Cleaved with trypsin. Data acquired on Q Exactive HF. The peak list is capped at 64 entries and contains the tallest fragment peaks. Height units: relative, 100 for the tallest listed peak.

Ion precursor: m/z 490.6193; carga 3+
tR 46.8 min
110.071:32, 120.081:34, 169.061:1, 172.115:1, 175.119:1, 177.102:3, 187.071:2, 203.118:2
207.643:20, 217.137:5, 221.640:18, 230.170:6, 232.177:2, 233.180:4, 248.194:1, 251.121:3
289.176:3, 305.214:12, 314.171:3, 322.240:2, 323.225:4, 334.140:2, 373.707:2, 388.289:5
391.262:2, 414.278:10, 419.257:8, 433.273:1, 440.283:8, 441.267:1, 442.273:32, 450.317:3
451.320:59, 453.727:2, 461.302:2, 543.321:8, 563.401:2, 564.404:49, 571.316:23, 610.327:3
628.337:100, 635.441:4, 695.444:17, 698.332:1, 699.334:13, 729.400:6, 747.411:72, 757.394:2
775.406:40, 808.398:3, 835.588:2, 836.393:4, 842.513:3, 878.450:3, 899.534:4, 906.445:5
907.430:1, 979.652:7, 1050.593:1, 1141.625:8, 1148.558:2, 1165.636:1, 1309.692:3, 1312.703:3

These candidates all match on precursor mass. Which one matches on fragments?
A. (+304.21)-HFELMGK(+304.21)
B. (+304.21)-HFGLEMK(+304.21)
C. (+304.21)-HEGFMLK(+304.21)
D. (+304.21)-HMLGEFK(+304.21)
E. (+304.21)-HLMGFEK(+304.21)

C, which is (+304.21)-HEGFMLK(+304.21). Matching the b and y ions to the spectrum gives 4 for A, 4 for B, 12 for C, 3 for D and 3 for E.

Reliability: 99%
Explained peaks: 110.071: imm H, 120.081: imm F, 169.061: int(EG-H2O), 187.071: int(EG), 221.640: b1²⁺, 305.214: whole tag, 334.140: int(EGF), 414.278: a1, 442.273: b1, 451.320: y1, 453.727: b5²⁺, 543.321: a2, 564.404: y2, 571.316: b2, 610.327: b3-H2O, 628.337: b3, 695.444: y3, 747.411: a4, 757.394: b4-H2O, 775.406: b4, 842.513: y4, 878.450: a5, 899.534: y5, 906.445: b5